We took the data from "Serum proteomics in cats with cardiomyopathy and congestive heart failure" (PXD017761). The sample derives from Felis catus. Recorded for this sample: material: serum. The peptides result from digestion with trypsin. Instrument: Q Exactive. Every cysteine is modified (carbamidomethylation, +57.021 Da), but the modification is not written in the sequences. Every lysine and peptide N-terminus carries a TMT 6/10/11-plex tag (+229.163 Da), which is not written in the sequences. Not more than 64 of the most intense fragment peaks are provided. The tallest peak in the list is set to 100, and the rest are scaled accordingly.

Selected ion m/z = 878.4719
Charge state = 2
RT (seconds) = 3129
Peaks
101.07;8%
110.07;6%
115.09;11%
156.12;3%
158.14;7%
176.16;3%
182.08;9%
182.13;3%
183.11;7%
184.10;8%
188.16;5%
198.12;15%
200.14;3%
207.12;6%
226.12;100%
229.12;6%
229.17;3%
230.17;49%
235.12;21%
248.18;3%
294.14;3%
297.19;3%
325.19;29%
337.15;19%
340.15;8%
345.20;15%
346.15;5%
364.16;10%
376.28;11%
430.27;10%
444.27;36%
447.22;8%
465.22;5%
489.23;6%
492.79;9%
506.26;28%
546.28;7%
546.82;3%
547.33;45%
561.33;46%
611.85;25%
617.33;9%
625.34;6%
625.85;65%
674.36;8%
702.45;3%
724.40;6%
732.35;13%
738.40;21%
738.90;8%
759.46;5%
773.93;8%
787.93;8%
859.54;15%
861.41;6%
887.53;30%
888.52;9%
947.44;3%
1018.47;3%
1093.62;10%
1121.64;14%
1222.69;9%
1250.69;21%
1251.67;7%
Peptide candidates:
- DKGQPHEPQVY [confident, 99%]
Modifications: only the fixed ones | Formula: C73[13C]8H124N18[15N]2O23 | Explained intensity: 48% | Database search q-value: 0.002 | Protein: Ig-like domain-containing protein (A0ABI7Y1J8) | Precursor neutral mass: 1754.929 Da | Cleavage: one end was not made by the enzyme | Order taken from the database: none
Labelled peaks:
  101.07 imm Q
  110.07 imm H
  182.08 y1
  230.17 whole tag
  325.19 int. PQV
  345.20 b1
  346.15 int. PHE-18
  364.16 int. PHE
  489.23 y4-17
  492.79 b5^2+
  506.26 y4
  561.33 b6^2+
  617.33 b7-17^2+
  625.85 b7^2+
  674.36 b8^2+
  702.45 b2
  738.40 b9^2+
  759.46 b3
  787.93 b10^2+
  859.54 a4
  887.53 b4
  1121.64 b6
  1222.69 a7
  1250.69 b7